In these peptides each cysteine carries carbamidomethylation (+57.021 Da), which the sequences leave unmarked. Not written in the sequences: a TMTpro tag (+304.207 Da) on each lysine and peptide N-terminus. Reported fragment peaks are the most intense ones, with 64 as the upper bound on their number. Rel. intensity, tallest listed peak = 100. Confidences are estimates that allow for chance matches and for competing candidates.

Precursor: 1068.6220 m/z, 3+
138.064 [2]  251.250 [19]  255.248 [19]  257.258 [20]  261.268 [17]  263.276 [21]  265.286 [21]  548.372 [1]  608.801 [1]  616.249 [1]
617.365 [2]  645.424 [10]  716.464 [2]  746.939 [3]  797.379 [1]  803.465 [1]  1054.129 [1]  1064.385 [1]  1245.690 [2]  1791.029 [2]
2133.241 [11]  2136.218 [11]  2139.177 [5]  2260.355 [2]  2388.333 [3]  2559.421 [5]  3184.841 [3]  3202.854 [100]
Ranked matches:
  AAVAWEAGKPLSIEEVEVAPPK, low, 60%
Explained peaks: y2 = 548.372, y3 = 645.424, y4 = 716.464, b5 = 803.465, b9++ = 746.939, b19 = 2559.421

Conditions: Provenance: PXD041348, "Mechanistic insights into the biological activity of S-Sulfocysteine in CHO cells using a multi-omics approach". The sample material stems from Cricetulus griseus. Conditions of this sample: run type: fraction series; strain: CHO-K1 GS; material: cells; extract: tryptic peptides, high pH reversed-phase fraction; fraction: fraction 3. Protease for the digest: trypsin. Spectrometer: timsTOF Pro.